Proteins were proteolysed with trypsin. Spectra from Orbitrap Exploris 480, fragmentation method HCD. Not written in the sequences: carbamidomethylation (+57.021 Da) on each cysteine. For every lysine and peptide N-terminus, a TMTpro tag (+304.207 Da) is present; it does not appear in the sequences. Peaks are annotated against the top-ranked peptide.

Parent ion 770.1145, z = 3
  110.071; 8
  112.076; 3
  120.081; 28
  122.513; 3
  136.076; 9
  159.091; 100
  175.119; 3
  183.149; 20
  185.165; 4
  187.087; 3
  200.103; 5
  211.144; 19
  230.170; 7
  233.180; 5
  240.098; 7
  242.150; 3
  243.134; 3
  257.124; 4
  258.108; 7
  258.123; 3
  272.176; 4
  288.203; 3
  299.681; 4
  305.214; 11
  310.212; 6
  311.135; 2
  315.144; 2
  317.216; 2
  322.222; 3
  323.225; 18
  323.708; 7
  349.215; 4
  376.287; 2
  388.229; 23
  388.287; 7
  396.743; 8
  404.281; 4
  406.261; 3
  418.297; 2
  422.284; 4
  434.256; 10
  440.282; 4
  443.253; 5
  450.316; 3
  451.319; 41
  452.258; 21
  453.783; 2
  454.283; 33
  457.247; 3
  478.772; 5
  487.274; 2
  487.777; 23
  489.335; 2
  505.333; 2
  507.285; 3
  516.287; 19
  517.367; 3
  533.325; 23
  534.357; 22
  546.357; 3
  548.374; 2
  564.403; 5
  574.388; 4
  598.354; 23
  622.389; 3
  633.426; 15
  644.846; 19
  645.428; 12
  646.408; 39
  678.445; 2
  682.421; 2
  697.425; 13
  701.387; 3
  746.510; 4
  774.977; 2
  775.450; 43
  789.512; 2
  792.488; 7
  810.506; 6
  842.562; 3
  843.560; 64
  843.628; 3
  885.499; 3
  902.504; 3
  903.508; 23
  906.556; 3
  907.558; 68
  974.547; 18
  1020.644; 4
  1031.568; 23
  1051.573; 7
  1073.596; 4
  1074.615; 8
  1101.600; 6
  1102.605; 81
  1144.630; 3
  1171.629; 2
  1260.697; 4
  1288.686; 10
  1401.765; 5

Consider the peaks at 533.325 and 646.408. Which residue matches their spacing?
The gap equals 113.083 and corresponds to leucine or isoleucine (L/I), which has a residue mass of 113.084.

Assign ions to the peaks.
451.319 (y1 +K), 598.354 (y2 +M(+15.99)), 299.681 (y2^2), 697.425 (y3 +V), 349.215 (y3^2), 810.506 (y4 +L), 907.558 (y5 +P), 454.283 (y5^2), 1020.644 (y6 +I), 434.256 (b1 +E), 533.325 (b2 +V), 646.408 (b3 +L), 775.450 (b4 +E), 903.508 (b5 +Q), 974.547 (b6 +A), 1031.568 (b7 +G), 1102.605 (b8 +A), 1288.686 (b9 +W), 1401.765 (b10 +I), 534.357 (y2-CH4SO), 633.426 (y3-CH4SO), 317.216 (y3-CH4SO^2), 746.510 (y4-CH4SO), 843.560 (y5-CH4SO), 422.284 (y5-CH4SO^2), 885.499 (b5-H2O), 406.261 (a1), 505.333 (a2), 1074.615 (a8), 1260.697 (a9), 183.149 (int IP-CO), 200.103 (int QA), 211.144 (int IP), 240.098 (int EQ-H2O), 243.134 (int LE), 257.124 (int QAG), 258.108 (int EQ), 258.123 (int AW), 310.212 (int PLV), 315.144 (int GAW), 457.247 (int PLVM(+15.99)), 159.091 (W immonium), 305.214 (tag ion)

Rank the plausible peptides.
EVLEQAGAWIPLVM(+15.99)K - 0.99